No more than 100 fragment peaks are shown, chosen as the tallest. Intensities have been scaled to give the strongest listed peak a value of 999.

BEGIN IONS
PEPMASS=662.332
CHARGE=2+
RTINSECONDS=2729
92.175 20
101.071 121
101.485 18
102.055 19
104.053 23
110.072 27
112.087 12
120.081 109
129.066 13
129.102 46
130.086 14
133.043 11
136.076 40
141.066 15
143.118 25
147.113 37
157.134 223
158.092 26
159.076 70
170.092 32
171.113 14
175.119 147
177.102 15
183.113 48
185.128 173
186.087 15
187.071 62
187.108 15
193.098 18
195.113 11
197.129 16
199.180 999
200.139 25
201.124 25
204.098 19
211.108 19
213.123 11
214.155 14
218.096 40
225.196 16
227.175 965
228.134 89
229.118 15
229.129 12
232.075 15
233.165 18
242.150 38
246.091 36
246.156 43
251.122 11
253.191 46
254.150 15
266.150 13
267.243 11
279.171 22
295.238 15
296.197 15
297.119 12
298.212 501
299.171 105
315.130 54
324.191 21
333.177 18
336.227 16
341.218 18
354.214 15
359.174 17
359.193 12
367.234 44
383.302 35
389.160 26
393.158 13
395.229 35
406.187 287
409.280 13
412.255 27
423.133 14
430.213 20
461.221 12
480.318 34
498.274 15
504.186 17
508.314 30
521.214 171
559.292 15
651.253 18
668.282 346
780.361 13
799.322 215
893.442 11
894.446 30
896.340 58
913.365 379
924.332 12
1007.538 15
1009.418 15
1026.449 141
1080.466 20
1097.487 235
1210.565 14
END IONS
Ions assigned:
| m/z | ion |
|---|---|
| 175.119 | y1 |
| 246.156 | y2 |
| 406.187 | y3 |
| 521.214 | y4 |
| 668.282 | y5 |
| 799.322 | y6 |
| 913.365 | y7 |
| 1026.449 | y8 |
| 1097.487 | y9 |
| 1210.565 | y10 |
| 227.175 | b2 |
| 298.212 | b3 |
| 158.092 | y1-NH3 |
| 229.129 | y2-NH3 |
| 389.160 | y3-NH3 |
| 504.186 | y4-NH3 |
| 651.253 | y5-NH3 |
| 896.340 | y7-NH3 |
| 1009.418 | y8-NH3 |
| 1080.466 | y9-NH3 |
| 508.314 | b5-NH3 |
| 199.180 | a2 |
| 157.134 | int LA-CO |
| 185.128 | int LA |
| 200.139 | int LN-CO |
| 218.096 | int NM-CO |
| 228.134 | int LN |
| 232.075 | int C[Carbamidomethyl]A |
| 246.091 | int NM |
| 299.171 | int ALN |
| 359.174 | int LNM |
| 393.158 | int NMF |
| 412.255 | int LALN |
| 423.133 | int FDC[Carbamidomethyl] |
| 430.213 | int ALNM |
| 104.053 | Imm-M |
| 112.087 | Imm-R-NH3 |
| 120.081 | Imm-F |
| 133.043 | Imm-C(cam) |
Sequence: LLALNMFDC[Carbamidomethyl]AR (0.99)
Elemental formula: C57H94N16O16S2; Theoretical neutral mass: 1322.6475 Da; Intensity explained: 79%; Bonds covered: 10 of 10; From protein: asparagine synthase (glutamine-hydrolyzing) (asnB, B6EHL2); Species: Aliivibrio salmonicida; Precursor neutral mass: 1322.649 Da; Order not shown by the fragments: none

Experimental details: Source organism: Aliivibrio salmonicida LFI1238. Experimental condition: strain: LFI1238; medium: minimal medium with 1% beta-chitin as sole carbon source; time: mid-exponential phase. The protease here was trypsin. Tandem mass spectra were obtained on Q Exactive by means of HCD fragmentation.